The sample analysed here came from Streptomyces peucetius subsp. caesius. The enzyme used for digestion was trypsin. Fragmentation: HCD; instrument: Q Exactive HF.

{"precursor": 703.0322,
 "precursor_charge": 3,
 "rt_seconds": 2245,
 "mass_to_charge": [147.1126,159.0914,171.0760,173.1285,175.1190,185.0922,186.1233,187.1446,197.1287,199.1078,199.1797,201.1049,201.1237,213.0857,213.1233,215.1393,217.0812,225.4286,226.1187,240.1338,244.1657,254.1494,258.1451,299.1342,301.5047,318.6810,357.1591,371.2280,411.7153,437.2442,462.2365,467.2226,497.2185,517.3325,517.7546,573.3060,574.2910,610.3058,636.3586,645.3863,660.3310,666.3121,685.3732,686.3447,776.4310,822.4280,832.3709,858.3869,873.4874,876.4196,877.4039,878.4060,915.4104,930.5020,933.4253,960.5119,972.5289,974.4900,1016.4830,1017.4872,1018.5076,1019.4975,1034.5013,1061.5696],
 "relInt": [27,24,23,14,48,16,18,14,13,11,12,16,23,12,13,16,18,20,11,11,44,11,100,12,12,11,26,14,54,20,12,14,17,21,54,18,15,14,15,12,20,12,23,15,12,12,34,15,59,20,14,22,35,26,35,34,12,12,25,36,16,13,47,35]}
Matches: {"K[+57.0215]SASAASGDTLTSPMQGTIVK": "60%", "[+57.0215]-KSASAASGDTLTSPMQGTIVK": "25%"}
Peak labels (first sequence):
  147.1126 y1+
  517.3325 y5+
  645.3863 y6+
  776.4310 y7+
  873.4874 y8+
  437.2442 y8++
  960.5119 y9+
  1061.5696 y10+
  573.3060 b6+
  660.3310 b7+
  832.3709 b9+
  933.4253 b10+
  467.2226 b10++
  574.2910 b12++
  915.4104 b10-H2O+
  357.1591 int PMQ
  371.2280 int GTIV